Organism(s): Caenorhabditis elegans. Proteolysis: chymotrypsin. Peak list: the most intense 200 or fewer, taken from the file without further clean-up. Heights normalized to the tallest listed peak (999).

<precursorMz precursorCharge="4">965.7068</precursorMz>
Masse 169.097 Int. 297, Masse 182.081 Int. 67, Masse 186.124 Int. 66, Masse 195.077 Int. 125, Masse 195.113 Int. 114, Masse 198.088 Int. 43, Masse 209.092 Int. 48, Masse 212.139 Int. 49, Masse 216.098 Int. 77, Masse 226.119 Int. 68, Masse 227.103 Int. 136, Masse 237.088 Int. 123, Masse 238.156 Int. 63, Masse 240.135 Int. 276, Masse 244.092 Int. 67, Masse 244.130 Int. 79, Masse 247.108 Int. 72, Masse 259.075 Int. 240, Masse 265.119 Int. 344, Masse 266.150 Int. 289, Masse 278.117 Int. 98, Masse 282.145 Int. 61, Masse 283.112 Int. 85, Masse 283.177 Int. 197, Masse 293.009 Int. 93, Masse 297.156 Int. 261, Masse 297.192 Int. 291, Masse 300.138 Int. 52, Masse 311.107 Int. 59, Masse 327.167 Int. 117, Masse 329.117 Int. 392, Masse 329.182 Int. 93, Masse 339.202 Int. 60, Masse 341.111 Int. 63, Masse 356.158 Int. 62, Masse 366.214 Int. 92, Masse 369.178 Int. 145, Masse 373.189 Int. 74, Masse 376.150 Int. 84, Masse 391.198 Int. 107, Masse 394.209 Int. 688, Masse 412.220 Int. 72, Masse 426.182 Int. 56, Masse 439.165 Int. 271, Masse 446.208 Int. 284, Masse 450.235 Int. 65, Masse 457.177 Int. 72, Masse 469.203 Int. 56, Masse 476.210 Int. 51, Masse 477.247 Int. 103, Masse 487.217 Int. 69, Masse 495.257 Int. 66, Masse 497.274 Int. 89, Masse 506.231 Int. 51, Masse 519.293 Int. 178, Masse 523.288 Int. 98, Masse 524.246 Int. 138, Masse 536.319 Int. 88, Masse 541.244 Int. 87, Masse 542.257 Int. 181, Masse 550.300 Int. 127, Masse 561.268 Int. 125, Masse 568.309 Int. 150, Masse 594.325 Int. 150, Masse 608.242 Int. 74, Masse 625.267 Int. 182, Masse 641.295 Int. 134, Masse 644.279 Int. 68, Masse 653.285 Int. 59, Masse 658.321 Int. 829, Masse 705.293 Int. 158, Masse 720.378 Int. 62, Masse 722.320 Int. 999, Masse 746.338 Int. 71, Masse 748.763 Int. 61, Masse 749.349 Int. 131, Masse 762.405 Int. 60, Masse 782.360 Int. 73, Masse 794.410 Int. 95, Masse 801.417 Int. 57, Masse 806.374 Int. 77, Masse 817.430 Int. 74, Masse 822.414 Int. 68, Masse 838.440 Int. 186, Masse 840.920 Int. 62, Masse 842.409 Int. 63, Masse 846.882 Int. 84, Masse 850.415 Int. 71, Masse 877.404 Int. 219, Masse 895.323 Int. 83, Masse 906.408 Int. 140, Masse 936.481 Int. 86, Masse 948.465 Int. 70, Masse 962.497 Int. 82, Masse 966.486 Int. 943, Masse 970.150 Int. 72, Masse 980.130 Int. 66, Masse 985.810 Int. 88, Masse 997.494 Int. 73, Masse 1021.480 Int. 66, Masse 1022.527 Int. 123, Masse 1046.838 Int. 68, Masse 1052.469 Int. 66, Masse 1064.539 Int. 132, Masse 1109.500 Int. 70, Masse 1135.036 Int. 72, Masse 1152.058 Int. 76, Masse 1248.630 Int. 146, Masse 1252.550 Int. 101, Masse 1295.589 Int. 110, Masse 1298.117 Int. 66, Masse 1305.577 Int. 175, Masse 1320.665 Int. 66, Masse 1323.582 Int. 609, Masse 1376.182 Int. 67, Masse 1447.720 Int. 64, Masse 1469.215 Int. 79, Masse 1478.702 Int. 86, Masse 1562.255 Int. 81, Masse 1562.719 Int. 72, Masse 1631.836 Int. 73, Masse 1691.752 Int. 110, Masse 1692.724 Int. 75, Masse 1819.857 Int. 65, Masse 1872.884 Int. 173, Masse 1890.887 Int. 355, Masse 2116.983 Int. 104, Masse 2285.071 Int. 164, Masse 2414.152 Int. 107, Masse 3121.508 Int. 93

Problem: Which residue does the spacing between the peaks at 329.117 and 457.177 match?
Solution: The interval measures 128.060 and matches glutamine (Q), residue mass 128.059.

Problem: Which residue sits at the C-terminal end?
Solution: Tyrosine, written Y.

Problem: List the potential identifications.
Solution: KDFKDDGASSGGSAPAAEKAPEPAKPAASSQPSPPAQM(ox)Y
Reliability: secure, 99%

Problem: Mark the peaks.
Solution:
  182.081 y1
  198.088 int(GAS-H2O)
  216.098 int(GAS)
  226.119 b2-H2O
  227.103 b2-NH3
  240.135 int(APA)
  244.092 int(DGA)
  244.130 b2
  265.119 y2-CH4SO
  266.150 int(PPA)
  282.145 int(PSP)
  297.156 int(PAQ)
  297.192 int(KAP)
  311.107 y2-H2O
  327.167 int(SAPA)
  329.117 y2
  329.182 int(AEK)
  369.178 int(PAAE)
  373.189 b3-H2O
  391.198 b3
  394.209 int(PPAQ)
  439.165 y3-H2O
  450.235 int(PSPPA)
  457.177 y3
  497.274 int(PAAEK)
  519.293 b4
  523.288 int(PEPAK)
  536.319 int(PAKPAA)
  541.244 int(PPAQM(ox))
  542.257 int(PAASSQ)
  561.268 y5-CH4SO
  568.309 int(PAAEKA)
  608.242 y5-NH3
  625.267 y5
  653.285 b14-H2O^2
  658.321 y6-CH4SO
  705.293 y6-NH3
  722.320 y6
  746.338 b16^2
  749.349 b6
  806.374 b7
  842.409 y8-CH4SO
  877.404 b8
  906.408 y8
  1046.838 b33^3
  1252.550 b13
  1295.589 a14
  1305.577 b14-H2O
  1323.582 b14
  1562.719 b17
  1691.752 b18
  1819.857 b19
  1872.884 y18
  1890.887 b20
  2116.983 b22
  2285.071 b24

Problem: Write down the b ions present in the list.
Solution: b2, b3, b4, b6, b7, b8, b13, b14, b16, b17, b18, b19, b20, b22, b24 and b33.

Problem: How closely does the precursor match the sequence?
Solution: The deviation from the calculated m/z of 965.7074 is -0.7 ppm.

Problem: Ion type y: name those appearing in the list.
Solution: y1, y2, y3, y5, y6, y8 and y18.